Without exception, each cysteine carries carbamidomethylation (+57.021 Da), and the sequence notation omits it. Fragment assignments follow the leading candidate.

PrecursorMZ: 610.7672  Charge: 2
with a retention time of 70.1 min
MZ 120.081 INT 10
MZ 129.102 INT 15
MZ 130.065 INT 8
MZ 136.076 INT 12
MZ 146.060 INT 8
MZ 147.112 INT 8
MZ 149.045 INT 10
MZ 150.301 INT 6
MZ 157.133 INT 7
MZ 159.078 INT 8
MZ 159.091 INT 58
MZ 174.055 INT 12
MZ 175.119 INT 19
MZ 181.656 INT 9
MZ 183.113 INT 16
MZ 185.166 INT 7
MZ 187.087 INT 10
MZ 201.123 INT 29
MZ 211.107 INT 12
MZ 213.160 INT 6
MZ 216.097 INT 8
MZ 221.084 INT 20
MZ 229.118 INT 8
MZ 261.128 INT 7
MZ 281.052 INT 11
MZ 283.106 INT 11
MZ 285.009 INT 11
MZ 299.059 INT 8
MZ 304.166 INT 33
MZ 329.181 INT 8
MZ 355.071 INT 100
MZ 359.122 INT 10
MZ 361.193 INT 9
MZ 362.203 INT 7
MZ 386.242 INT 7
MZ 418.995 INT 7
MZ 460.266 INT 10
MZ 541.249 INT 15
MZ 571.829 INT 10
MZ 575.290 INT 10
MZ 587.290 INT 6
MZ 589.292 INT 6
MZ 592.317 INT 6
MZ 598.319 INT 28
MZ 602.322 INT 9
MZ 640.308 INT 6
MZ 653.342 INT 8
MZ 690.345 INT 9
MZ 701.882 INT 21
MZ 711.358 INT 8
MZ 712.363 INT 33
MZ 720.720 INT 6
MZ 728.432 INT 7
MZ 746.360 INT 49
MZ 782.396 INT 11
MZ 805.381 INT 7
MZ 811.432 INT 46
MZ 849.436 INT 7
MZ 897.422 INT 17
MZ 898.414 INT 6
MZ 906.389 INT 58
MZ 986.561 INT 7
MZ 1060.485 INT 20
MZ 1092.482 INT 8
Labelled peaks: imm. W 159.091, y1 175.119, y2 361.193, y3 460.266, y4 575.290, y6 746.360, y7 906.389, y8 1092.482
Candidates:
  GAWCGNDVWR: secure, 99%
Modified residues: only the fixed ones
Theoretical neutral mass: 1219.5193 Da
Mass error: +0.5 ppm
Matched intensity: 23%
Organism: Mycobacterium tuberculosis
Residues whose order the peaks leave open: G1-A2, G5-N6

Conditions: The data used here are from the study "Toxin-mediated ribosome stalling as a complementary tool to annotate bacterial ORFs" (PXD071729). This one is from Mycobacterium tuberculosis H37Rv. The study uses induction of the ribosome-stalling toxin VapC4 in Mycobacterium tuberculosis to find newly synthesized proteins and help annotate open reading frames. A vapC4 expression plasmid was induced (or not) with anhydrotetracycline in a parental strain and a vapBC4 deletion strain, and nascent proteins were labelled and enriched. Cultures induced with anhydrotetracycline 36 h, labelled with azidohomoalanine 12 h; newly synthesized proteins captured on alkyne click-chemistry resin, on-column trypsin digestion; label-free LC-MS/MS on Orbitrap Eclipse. The digesting enzyme was trypsin. Data were collected on Orbitrap Eclipse.